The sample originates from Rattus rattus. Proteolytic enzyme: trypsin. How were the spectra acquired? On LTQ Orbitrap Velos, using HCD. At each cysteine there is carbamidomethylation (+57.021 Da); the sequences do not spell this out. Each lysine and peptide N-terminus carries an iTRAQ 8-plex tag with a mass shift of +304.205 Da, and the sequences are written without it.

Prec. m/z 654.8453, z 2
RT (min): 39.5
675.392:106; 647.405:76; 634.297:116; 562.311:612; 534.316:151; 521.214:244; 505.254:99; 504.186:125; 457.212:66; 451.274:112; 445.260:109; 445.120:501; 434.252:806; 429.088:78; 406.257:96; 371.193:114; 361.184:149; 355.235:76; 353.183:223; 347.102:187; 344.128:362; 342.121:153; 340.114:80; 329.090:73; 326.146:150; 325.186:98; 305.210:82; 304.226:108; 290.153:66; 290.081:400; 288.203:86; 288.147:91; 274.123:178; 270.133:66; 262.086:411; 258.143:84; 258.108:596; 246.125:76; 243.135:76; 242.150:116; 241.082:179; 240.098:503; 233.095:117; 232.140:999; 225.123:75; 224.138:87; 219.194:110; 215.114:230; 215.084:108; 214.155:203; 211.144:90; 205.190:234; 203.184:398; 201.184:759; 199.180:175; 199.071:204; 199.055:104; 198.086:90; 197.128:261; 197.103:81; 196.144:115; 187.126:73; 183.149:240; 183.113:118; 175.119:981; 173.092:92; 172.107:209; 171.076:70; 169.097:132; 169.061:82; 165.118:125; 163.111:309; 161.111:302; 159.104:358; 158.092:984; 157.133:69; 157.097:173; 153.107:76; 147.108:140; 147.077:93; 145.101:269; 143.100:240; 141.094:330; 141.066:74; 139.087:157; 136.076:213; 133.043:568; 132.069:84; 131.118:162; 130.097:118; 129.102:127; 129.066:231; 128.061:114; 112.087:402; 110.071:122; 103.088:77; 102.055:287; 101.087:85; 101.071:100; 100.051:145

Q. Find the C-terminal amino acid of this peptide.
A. Arginine (R)

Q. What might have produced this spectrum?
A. EQLLCEGR - 0.99

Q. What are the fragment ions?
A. y2 = 232.140, y1-NH3 = 158.092, y1 = 175.119, b1 = 434.252, b2 = 562.311, imm C(cam) = 133.043, imm R-NH3 = 112.087, imm E = 102.055, y4 = 521.214, y2-NH3 = 215.114, internal CEG = 347.102, a2 = 534.316, y3 = 361.184, y4-NH3 = 504.186, y5 = 634.297, b3 = 675.392, imm Q = 101.071, a1 = 406.257, intact tag = 305.210, a3 = 647.405, internal QLL = 355.235, internal CEG-H2O = 329.090

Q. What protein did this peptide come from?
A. SIN3 transcription regulator family member B (Sin3b, A0ABK0LBX2, Rattus norvegicus), residues 1134 to 1141 (shared; other genes: 1).

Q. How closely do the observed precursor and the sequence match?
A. Compared with the calculated m/z (654.8478), the error amounts to -3.8 ppm.

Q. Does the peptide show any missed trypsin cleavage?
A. None were missed.